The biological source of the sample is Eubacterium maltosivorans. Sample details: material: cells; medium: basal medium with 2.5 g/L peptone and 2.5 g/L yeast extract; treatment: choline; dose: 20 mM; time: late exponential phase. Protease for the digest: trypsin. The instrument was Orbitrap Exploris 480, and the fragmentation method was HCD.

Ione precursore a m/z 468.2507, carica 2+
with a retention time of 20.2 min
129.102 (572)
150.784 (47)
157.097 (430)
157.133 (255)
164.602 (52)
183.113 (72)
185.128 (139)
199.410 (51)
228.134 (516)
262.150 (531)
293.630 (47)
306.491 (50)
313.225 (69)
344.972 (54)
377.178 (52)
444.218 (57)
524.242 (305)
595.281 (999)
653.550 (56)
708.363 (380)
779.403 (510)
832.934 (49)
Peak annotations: {"262.150": "y2", "377.178": "y3", "524.242": "y4", "595.281": "y5", "708.363": "y6", "779.403": "y7", "157.097": "b2", "228.134": "b3", "129.102": "a2", "157.133": "AI-CO internal", "185.128": "AI internal"}
Candidates:
- GVAIAFDSR | confident
Mods: none; Theoretical neutral mass: 934.4872 Da; Precursor error: -0.4 ppm; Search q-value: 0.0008; Protein match: Phosphoglucomutase (CPZ25_010905, A0A4P9C8Q9); Location: 86-94; Taxon: Eubacterium maltosivorans; Neutral mass: 934.487 Da; Stretches of unproven order: G1-V2, S8-R9